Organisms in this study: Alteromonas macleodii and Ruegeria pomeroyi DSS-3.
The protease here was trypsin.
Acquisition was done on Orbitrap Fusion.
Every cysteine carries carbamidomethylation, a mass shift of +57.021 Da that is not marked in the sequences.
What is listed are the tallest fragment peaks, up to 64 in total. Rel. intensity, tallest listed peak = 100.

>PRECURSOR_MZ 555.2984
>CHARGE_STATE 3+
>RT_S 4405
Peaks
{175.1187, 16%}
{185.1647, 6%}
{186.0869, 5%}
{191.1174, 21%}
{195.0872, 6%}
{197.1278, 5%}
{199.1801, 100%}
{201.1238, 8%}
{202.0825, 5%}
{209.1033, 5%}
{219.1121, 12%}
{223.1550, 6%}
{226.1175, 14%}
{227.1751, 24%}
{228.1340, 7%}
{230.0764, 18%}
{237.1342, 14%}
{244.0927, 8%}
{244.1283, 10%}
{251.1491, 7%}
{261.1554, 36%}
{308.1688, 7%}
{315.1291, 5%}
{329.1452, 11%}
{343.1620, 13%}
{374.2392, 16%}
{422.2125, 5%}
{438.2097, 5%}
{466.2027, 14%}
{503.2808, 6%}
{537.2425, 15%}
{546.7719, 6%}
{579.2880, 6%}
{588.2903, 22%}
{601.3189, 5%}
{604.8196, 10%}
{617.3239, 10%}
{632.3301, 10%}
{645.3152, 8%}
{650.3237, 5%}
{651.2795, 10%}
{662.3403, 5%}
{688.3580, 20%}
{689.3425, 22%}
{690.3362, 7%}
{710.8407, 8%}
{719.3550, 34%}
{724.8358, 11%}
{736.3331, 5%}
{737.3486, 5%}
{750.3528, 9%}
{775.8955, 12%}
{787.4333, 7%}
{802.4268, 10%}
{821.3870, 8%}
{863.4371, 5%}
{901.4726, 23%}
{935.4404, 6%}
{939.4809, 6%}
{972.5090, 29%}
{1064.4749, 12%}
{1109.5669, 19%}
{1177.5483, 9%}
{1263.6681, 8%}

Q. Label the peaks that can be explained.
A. [(186.0869, "int AN"), (199.1801, "a2"), (202.0825, "int ND-CO"), (209.1033, "int HA"), (227.1751, "b2"), (228.1340, "int LN"), (230.0764, "int ND"), (237.1342, "int VH"), (244.0927, "int NE"), (244.1283, "y2-NH3"), (261.1554, "y2"), (308.1688, "int VHA"), (315.1291, "int ANE"), (329.1452, "int NDV"), (343.1620, "int LND"), (374.2392, "y3"), (422.2125, "int VHAN"), (466.2027, "int NDVH"), (503.2808, "y4"), (546.7719, "y10-NH3++"), (604.8196, "y11++"), (617.3239, "y5"), (662.3403, "y12++"), (688.3580, "y6"), (710.8407, "y13-NH3++"), (719.3550, "y13++"), (775.8955, "y14++"), (787.4333, "y7"), (901.4726, "y8"), (972.5090, "y9"), (1109.5669, "y10")]

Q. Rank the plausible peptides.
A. {"LLNDVHANVANELNK": 0.99}
Probably mixed in: FAETAQGHIPVQHLTPMGQR (4+), giving y1 175.1187, b2 219.1121, y5 588.2903, y6 689.3425, y7 802.4268, y8 939.4809, y11 1263.6681